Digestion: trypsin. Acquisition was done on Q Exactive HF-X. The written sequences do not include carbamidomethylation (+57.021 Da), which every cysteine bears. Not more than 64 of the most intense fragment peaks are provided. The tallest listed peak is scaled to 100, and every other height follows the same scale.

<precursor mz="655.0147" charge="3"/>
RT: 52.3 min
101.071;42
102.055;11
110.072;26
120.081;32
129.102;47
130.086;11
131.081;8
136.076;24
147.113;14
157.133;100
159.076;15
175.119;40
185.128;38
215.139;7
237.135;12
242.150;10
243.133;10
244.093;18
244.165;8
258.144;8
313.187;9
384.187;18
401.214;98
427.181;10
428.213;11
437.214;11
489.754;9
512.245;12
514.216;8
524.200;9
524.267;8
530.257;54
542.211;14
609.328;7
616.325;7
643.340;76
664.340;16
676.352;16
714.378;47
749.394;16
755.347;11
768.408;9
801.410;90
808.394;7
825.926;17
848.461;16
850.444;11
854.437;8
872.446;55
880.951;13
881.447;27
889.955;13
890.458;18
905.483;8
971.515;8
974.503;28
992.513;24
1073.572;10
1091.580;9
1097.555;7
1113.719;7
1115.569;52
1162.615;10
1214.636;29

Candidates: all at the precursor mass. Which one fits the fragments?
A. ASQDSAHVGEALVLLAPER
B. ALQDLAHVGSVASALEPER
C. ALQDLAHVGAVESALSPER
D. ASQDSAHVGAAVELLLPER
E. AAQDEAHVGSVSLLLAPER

The answer is ALQDLAHVGSVASALEPER, option B. Match counts for b and y ions: 3 for A, 23 for B, 14 for C, 3 for D and 2 for E.

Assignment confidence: 99%
Peak identities:
175.119 y1
401.214 y3
530.257 y4
643.340 y5
714.378 y6
801.410 y7
872.446 y8
971.515 y9
1115.569 y11
1214.636 y12
676.352 y13++
768.408 y15++
825.926 y16++
889.955 y17++
185.128 b2
313.187 b3
428.213 b4
749.394 b7
848.461 b8
905.483 b9
992.513 b10
1091.580 b11
1162.615 b12
384.187 y3-NH3
512.245 y4-H2O
854.437 y8-H2O
1097.555 y11-H2O
880.951 y17-H2O++
881.447 y17-NH3++
524.267 b5-NH3
974.503 b10-H2O
1073.572 b11-H2O
616.325 b13-H2O++
157.133 a2
131.081 internal AS-CO
159.076 internal AS
215.139 internal LE-CO
237.135 internal HV
242.150 internal LQ
243.133 internal LE
244.093 internal QD
258.144 internal SVA
437.214 internal DLAH
101.071 immonium Q
102.055 immonium E
110.072 immonium H
890.458 y17++ 13C